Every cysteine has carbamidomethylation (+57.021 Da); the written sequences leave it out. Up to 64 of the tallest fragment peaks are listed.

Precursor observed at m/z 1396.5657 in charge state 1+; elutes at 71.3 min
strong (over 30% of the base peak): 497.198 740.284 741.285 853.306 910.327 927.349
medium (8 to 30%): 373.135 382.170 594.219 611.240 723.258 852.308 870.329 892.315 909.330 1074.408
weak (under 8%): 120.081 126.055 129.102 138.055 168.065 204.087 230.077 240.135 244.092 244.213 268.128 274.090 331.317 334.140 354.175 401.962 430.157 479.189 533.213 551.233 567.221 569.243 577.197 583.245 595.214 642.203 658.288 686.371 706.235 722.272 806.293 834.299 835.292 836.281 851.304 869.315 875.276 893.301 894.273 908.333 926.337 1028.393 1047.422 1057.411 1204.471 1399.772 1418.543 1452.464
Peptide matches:
#1 [Gln->pyro-Glu]-QGVNDNEEGFFSA, probability 0.99
Calculated monoisotopic mass: 1395.5579 Da | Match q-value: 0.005 | Neutral mass: 1395.558 Da | Stretches of unproven order: Q1-V3, F10-A13
Explained peaks: 740.284 (b7); 497.198 (b5); 611.240 (b6); 723.258 (b7-NH3); 909.330 (b9-NH3); 594.219 (b6-NH3); 852.308 (b8-NH3); 382.170 (b4); 373.135 (int NEE); 120.081 (immonium F); 869.315 (b8); 926.337 (b9); 430.157 (int NEEG); 722.272 (b7-H2O); 583.245 (a6); 851.304 (b8-H2O); 908.333 (b9-H2O); 334.140 (int EGF); 240.135 (a3); 268.128 (b3); 354.175 (a4)

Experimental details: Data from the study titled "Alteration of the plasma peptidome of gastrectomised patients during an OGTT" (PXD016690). In terms of species, the sample is from Homo sapiens. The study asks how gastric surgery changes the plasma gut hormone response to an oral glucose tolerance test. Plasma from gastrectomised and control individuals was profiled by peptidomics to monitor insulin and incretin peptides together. Sample conditions: material: blood plasma; extract: acetonitrile precipitation and HLB solid-phase extraction (peptides). The peptides went into the measurement without being digested by a protease. The peptides were measured on Q Exactive.